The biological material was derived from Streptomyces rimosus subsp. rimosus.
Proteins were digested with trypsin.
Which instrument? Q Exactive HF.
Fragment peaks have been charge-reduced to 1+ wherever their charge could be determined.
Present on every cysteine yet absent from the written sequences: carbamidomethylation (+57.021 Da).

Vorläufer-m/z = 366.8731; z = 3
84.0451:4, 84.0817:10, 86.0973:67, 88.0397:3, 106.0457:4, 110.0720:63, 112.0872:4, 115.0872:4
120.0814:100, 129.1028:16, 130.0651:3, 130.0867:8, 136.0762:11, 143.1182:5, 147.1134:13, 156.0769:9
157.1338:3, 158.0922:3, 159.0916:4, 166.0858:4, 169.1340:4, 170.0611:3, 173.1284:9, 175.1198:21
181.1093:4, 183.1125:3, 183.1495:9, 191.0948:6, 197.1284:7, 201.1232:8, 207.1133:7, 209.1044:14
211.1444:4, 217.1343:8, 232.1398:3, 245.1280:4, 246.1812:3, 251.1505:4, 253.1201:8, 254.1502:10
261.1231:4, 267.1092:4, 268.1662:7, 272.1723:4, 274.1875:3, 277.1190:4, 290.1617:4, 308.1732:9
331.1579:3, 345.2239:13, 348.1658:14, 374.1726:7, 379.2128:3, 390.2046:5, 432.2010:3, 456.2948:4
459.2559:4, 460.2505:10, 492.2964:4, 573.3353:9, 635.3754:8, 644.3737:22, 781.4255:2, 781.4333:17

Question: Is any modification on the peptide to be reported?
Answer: Modifications to report: none.

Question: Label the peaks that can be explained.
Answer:
| m/z | ion |
|---|---|
| 86.0973 | L/I immonium |
| 88.0397 | D immonium |
| 110.0720 | H immonium |
| 112.0872 | R-NH3 immonium |
| 120.0814 | F immonium |
| 158.0922 | y1-NH3 |
| 175.1198 | y1 |
| 181.1093 | HA-CO internal |
| 209.1044 | HA internal |
| 251.1505 | LH internal |
| 274.1875 | y2 |
| 308.1732 | GLH internal |
| 345.2239 | y3 |
| 460.2505 | y4 |
| 573.3353 | y5 |
| 644.3737 | y6 |
| 781.4333 | y7 |

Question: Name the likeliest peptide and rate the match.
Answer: FGLHAIDAVR - firm, 99%

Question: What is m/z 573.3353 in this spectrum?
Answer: The m/z 573.3353 peak is y5, meaning the last 5 residues (IDAVR), charge 1+.

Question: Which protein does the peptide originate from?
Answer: Pyrophosphate--fructose 6-phosphate 1-phosphotransferase (pfkA1, A0ABY3ZDD2), residues 290 to 299.